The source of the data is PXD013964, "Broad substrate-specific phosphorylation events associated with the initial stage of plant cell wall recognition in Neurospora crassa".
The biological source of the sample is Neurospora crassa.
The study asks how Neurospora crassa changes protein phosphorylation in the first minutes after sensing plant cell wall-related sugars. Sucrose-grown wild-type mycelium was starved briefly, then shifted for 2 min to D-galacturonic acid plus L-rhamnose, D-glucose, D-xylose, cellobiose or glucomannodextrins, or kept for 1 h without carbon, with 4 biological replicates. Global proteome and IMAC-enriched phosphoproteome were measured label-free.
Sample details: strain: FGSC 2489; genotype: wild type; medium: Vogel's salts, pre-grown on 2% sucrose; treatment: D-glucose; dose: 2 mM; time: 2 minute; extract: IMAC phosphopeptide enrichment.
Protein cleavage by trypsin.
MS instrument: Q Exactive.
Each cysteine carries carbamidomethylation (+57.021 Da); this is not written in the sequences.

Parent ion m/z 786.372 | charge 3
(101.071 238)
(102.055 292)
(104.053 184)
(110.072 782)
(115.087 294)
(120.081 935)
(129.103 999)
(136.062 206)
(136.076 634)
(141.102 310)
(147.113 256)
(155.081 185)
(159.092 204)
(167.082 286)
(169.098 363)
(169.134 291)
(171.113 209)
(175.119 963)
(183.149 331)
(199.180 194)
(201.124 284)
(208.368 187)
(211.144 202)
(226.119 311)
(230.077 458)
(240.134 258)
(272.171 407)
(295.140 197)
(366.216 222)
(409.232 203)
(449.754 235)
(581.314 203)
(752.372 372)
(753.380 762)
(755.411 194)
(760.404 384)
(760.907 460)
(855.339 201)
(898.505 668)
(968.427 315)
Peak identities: 175.119 y1+; 272.171 y2+; 409.232 y3+; 898.505 y8+; 449.754 y8++; 855.339 b7+; 968.427 b8+; 240.134 internal-PAA; 101.071 Imm-Q; 104.053 Imm-M; 110.072 Imm-H
Call: DQQSQHMIPQS[Phospho]VPAALHHPR
Conf.: good
Formula: C97H154N33O32PS
Backbone bonds with an ion: 6 of 19
Protein: Nitrogen catabolic enzyme regulatory protein (nit-2, P19212)
Protein positions: 293-312
Organism: Neurospora crassa
Measured neutral mass: 2356.094 Da